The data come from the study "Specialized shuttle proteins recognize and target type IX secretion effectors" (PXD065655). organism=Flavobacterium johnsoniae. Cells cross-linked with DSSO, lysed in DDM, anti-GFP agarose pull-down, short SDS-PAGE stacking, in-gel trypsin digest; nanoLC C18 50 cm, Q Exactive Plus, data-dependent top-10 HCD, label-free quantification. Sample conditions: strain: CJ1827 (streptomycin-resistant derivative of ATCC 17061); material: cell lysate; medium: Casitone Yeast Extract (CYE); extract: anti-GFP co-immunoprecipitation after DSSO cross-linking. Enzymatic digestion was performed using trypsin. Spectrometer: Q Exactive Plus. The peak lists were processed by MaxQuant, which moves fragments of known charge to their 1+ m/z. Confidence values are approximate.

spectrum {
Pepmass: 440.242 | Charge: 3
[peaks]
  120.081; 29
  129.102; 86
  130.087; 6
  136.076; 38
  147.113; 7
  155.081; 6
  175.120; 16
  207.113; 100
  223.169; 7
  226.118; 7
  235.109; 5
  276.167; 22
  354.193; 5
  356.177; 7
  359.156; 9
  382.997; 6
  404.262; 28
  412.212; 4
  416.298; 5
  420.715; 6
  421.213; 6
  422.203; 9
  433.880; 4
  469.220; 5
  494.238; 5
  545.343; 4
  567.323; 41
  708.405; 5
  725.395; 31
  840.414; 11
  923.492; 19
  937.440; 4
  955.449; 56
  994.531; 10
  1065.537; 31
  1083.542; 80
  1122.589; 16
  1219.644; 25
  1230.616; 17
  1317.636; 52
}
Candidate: VPGAAGGTYEIKR, probability 0.99
Modifications: none; Monoisotopic mass: 1317.7041 Da; Explained intensity: 17%; Cleavages seen: 8 of 12; Order not fixed by the main ion series: G3-A4, G6-T8, I11-K12
Fragment ions: {"y1": 175.120, "y3": 416.298, "y4": 545.343, "y5": 708.405, "y8": 923.492, "y9": 994.531, "y11": 1122.589, "y12": 1219.644, "imm. Y": 136.076}